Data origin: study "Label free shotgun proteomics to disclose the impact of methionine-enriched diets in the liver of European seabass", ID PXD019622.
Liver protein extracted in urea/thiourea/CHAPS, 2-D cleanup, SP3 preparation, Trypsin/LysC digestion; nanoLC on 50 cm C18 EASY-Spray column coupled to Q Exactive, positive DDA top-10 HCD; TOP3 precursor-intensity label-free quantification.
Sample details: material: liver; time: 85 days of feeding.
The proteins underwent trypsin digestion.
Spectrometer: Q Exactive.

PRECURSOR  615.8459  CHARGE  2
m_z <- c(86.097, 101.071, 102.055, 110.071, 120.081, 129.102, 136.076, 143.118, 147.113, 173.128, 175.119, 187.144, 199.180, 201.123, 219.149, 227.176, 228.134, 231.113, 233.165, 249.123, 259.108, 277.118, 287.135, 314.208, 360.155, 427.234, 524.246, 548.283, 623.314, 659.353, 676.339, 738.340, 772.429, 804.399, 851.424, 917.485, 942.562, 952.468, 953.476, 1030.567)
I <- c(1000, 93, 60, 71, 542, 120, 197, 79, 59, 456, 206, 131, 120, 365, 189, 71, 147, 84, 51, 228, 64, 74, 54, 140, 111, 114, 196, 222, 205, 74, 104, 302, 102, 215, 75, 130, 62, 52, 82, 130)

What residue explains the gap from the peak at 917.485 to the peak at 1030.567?
A residue mass of 113.084, that of leucine or isoleucine (L/I), matches the observed gap of 113.082.

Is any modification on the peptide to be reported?
No modification to report.

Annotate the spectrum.
86.097: Imm-L/I, 101.071: Imm-Q, 102.055: Imm-E, 120.081: Imm-F, 173.128: a2, 175.119: y1, 199.180: internal-IL-CO, 201.123: b2, 227.176: internal-IL, 287.135: y2-NH3, 314.208: b3, 548.283: y4, 676.339: y5, 804.399: y6, 917.485: y7, 1030.567: y8

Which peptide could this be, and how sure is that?
SILLQQPFER (prob. 0.99)
Probable co-eluting peptide: EFTIDVGYER (2+), giving 277.118: b2, 524.246: y4, 623.314: y5, 738.340: y6, 851.424: y7, 952.468: y8